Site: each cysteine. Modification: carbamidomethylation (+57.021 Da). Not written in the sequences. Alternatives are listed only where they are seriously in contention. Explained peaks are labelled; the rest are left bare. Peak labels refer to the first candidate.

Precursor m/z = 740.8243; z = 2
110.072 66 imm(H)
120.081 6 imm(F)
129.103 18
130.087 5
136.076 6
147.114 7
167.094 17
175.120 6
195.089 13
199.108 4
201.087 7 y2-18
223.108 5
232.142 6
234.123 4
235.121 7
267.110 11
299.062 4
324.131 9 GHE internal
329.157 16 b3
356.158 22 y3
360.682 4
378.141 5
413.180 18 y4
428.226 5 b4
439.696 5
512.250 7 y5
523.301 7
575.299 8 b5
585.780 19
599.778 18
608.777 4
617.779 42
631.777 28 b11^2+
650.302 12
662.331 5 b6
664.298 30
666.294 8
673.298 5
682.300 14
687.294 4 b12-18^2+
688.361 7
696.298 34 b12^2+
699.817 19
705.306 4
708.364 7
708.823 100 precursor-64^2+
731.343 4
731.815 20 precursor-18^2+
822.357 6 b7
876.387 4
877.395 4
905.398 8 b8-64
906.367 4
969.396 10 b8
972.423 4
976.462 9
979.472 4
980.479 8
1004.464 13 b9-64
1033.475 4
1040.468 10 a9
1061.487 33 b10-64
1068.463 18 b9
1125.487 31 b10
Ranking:
  RGDVFSCM(ox)VGHEA [confident, 99%]
PTMs: oxidation on M8
Calculated mass: 1479.6235 Da
Precursor mass error: +7.1 ppm
Matched intensity: 57%
Bond coverage: 10 of 12
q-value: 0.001
Neutral mass: 1479.634 Da
Cleavage: one end was not made by the enzyme

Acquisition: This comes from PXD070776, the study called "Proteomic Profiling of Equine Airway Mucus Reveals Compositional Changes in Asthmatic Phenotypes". Organism: Equus caballus. Sample details: material: airway mucus from bronchoalveolar lavage fluid; extract: Alcian Blue precipitated mucus pellet, FASP tryptic digest. Cleaved with trypsin. The spectra come from Q Exactive HF, and fragmentation was by HCD.